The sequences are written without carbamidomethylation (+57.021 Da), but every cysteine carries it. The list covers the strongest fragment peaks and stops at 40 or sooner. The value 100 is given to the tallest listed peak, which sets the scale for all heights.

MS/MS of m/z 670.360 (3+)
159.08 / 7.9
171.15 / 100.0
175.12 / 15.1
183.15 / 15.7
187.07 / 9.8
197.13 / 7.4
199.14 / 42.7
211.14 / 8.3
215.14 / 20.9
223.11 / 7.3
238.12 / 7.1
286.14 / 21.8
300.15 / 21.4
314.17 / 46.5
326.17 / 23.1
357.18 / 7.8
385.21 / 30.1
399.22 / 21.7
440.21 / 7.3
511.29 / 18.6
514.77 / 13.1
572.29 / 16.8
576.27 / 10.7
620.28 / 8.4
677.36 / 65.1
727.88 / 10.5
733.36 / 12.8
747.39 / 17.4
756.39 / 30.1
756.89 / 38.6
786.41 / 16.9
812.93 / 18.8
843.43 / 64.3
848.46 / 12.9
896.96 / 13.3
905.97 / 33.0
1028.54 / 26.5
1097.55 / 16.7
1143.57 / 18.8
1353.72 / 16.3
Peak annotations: 171.15 a(2), 677.36 y(13)(2+), 843.43 y(8), 314.17 b(3), 199.14 b(2), 756.89 y(15)(2+) isotope, 905.97 y(18)(2+), 756.39 y(15)(2+), 385.21 b(4), 1028.54 y(10), 326.17 internal-PID, 286.14 internal-VDA, 399.22 internal-VDAL, 300.15 internal-DAL, 812.93 y(16)(2+), 1143.57 y(11), 511.29 internal-PIDGK, 747.39 y(15)-H2O(2+), 786.41 y(7), 572.29 y(11)(2+), 1353.72 y(13), 183.15 internal-PI-CO, 175.12 y(1), 896.96 y(18)-H2O(2+), 514.77 y(10)(2+), 848.46 y(17)(2+), 576.27 y(5), 727.88 y(14)(2+), 187.07 internal-DA, 211.14 internal-PI, 159.08 internal-GT, 357.18 internal-DALG, 223.11 y(4)-NH3(2+)
Candidate: VVDALGTPIDGKGPINASER (99%)
Chemical formula: C86H145N25O30
Bond coverage: 12 of 19
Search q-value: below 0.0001
Protein: ATP synthase subunit alpha (TRIADDRAFT_63713, B3RR48)
Location: 51-70
Measured neutral mass: 2008.058 Da
Order taken from the database: P8-I9, G11-K12, P14-I15, N16-E19

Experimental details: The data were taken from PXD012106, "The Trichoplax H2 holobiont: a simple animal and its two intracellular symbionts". The sample comes from Trichoplax sp. H2. Sample conditions: material: whole animals. The sample was digested using trypsin. The peptide ions were fragmented by HCD; the mass spectrometer was Q Exactive.